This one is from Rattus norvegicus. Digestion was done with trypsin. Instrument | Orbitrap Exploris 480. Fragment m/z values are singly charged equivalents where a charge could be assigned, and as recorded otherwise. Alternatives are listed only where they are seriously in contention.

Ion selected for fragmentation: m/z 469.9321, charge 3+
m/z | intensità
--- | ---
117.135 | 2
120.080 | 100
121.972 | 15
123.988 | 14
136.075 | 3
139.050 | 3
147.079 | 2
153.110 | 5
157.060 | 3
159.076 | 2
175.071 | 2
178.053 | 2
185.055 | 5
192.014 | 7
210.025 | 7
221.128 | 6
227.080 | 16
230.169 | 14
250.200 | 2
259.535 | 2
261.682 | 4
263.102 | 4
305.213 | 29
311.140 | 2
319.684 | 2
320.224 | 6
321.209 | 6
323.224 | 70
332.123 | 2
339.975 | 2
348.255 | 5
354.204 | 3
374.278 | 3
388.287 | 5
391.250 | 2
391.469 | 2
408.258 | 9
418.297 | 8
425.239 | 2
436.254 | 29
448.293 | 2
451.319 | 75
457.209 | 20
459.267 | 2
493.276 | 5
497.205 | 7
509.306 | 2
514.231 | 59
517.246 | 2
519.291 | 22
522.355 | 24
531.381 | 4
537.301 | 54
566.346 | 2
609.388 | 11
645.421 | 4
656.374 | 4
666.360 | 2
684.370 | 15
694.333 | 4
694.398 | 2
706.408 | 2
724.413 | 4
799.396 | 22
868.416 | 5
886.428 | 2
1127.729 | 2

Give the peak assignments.
y1 +K(+304.21) (451.319), y2 +A (522.355), y2²⁺ (261.682), y3 +S (609.388), y4 +D (724.413), b1 +(+304.21)-M (436.254), b2 +T (537.301), b3 +F (684.370), b4 +D (799.396), b5 +S (886.428), y4-H2O (706.408), b2-H2O (519.291), b3-H2O (666.360), b5-H2O (868.416), a1 (408.258), a2 (509.306), a3 (656.374), internal SA (159.076), internal FD (263.102), imm(F) (120.080), tag ion (305.213)

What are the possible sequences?
(+304.21)-MTFDSAK(+304.21) (very high)